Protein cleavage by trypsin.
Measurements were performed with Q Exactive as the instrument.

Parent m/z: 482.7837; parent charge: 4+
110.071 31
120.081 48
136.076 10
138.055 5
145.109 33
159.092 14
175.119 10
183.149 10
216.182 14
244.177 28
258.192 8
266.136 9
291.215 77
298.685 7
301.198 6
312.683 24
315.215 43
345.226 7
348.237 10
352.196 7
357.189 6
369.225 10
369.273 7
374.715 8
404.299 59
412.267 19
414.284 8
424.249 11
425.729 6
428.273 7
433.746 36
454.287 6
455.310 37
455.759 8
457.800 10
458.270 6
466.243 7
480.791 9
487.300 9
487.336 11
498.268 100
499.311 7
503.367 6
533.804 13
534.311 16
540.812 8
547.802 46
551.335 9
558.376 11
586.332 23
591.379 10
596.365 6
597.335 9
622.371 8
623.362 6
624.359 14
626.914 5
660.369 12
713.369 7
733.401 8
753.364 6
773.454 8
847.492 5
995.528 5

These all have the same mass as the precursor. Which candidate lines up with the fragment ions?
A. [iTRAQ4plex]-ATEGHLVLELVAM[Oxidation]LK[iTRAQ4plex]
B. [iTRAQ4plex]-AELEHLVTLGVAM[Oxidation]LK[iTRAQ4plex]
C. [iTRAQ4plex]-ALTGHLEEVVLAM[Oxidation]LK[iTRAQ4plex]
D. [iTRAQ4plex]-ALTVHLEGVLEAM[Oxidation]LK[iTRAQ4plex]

Answer: C

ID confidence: 0.99
Peak annotations: b8^2+ 498.268 | y1 291.215 | y2 404.299 | b9^2+ 547.802 | b7^2+ 433.746 | intact tag 145.109 | imm H 110.071 | b5^2+ 312.683 | b3-H2O 412.267 | y3-NH3 534.311 | b5 624.359 | y3-CH4SO 487.336 | y4-CH4SO 558.376 | b6^2+ 369.225 | y3 551.335 | b4 487.300 | b10^2+ 597.335 | y4 622.371 | a5 596.365 | b8 995.528